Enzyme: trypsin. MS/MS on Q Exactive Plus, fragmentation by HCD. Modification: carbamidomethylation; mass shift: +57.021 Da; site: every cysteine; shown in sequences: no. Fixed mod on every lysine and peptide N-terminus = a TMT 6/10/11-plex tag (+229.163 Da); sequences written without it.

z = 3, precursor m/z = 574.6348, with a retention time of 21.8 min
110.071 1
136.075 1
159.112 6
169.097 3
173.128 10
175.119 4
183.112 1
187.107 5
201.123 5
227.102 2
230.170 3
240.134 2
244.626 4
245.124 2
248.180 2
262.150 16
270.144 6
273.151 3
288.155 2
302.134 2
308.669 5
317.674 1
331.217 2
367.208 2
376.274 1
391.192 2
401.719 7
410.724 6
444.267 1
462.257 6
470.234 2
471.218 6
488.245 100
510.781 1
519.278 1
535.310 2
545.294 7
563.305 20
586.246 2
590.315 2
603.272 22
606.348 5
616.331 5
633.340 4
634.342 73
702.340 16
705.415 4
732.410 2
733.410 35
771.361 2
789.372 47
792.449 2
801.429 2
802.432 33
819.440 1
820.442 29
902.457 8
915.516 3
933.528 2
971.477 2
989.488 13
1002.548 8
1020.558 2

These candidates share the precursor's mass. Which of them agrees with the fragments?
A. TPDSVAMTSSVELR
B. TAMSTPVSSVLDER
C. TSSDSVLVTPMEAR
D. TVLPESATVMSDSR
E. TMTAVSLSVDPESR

Which one? E, TMTAVSLSVDPESR.

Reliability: 99%
Interpreted peaks:
159.112 int. VS-CO
169.097 int. VS-H2O
173.128 int. SL-CO
175.119 y1
183.112 int. SL-H2O
187.107 int. VS
201.123 int. SL
227.102 int. PE
230.170 whole tag
244.626 y4++
245.124 y2-NH3
262.150 y2
270.144 int. SLS-H2O
288.155 int. SLS
302.134 int. SVD
331.217 b1
391.192 y3
462.257 b2
470.234 y4-H2O
471.218 y4-NH3
488.245 y4
535.310 a3
545.294 b3-H2O
563.305 b3
586.246 y5-NH3
603.272 y5
606.348 a4
616.331 b4-H2O
634.342 b4
702.340 y6
705.415 a5
733.410 b5
771.361 y7-H2O
789.372 y7
792.449 a6
802.432 b6-H2O
820.442 b6
902.457 y8
915.516 b7-H2O
933.528 b7
971.477 y9-H2O
989.488 y9
1002.548 b8-H2O
1020.558 b8